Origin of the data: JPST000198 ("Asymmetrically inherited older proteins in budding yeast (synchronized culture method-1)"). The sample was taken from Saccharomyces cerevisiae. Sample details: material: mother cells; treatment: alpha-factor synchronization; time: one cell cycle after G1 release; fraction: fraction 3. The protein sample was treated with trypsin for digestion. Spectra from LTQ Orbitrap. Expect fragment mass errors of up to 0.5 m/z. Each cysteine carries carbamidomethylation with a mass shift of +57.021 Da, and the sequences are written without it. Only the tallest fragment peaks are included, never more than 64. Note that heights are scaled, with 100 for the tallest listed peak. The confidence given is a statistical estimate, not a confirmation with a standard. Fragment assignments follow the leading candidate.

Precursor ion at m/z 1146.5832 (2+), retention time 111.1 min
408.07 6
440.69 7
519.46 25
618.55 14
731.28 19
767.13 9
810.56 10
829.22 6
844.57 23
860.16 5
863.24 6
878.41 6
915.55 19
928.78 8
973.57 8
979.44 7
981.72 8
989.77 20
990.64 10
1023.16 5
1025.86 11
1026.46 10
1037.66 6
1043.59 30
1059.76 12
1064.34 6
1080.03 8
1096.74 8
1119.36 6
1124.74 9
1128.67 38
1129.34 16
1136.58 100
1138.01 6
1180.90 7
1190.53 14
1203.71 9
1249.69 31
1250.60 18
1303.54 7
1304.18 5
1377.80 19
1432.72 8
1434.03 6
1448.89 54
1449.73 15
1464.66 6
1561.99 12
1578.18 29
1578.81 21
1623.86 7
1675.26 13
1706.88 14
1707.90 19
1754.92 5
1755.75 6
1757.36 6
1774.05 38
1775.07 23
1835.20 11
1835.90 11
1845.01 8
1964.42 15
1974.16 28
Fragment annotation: 519.46 y5; 618.55 y6 +V; 989.77 y9 +EEL; 1136.58 y10 +F; 1249.69 y11 +I; 1377.80 y12 +Q; 1448.89 y13 +A; 1578.18 y14 +E; 1706.88 y15 +E; 1835.20 y16 +Q; 844.57 b7; 915.55 b8 +A; 1043.59 b9 +Q; 1432.72 b12 +IFE; 1561.99 b13 +E; 1774.05 b15 +LV; 1845.01 b16 +A; 1974.16 b17 +E; 973.57 y17-H2O^2; 1026.46 b9-NH3; 1128.67 a10; 1138.01 p-H2O^2; 990.64 y9 isotope; 1250.60 y11 isotope; 1449.73 y13 isotope; 1707.90 y15 isotope; 1775.07 b15 isotope
Top candidate: TKVEQEEAQIFEELVAEATK
Assignment confidence: 99%
Lower-ranked matches: -
PTMs: none
Molecular formula: C100H162N24O37
Precursor mass error: -0.6 ppm
Explained intensity: 66%
Bonds covered: 14 of 19
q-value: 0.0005